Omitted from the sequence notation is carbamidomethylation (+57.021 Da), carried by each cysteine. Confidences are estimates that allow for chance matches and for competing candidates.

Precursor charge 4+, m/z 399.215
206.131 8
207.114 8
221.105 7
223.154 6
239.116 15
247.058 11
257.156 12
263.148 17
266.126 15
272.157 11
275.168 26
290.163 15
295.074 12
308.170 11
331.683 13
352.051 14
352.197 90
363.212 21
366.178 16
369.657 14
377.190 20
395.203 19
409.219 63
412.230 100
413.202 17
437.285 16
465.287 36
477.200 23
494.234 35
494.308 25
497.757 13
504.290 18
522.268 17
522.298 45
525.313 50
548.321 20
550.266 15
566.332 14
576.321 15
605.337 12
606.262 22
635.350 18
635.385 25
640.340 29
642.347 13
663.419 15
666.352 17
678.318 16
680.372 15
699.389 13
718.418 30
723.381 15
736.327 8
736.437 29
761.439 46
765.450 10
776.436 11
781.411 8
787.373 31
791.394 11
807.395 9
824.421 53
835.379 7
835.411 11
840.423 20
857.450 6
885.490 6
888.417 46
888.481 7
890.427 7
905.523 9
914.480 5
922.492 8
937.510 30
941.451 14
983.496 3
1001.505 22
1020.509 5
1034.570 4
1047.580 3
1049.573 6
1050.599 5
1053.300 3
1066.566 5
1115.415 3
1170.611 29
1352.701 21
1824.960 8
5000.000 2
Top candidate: AGLTHIITM[+15.9949]DLHQK [possible, 50%]; or AGLTHLITM[+15.9949]DLHQK [possible, 50%]
Measured neutral mass: 1592.831 Da
Peaks accounted for for the first candidate: 275.168 (y2), 412.230 (y3), 525.313 (y4), 640.340 (y5), 787.373 (y6), 888.417 (y7), 1001.505 (y8), 1352.701 (y11), 395.203 (y3-NH3), 723.381 (y6-CH4SO), 824.421 (y7-CH4SO), 937.510 (y8-CH4SO), 983.496 (y8-H2O), 352.197 (int LTH), 366.178 (int DLH), 409.219 (int GLTH), 477.200 (int ITM[+15.9949]D), 494.234 (int DLHQ)

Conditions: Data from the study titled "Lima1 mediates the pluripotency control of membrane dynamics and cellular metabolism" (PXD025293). Species sampled: Mus musculus. Sample conditions: treatment: proximity-dependent biotinylation of Lima1 interactors; extract: anti-biotin antibody enrichment of biotinylated peptides. Digestion of the proteins employed trypsin. Instrument used: timsTOF Pro. Fragment peaks have been charge-reduced to 1+ wherever their charge could be determined.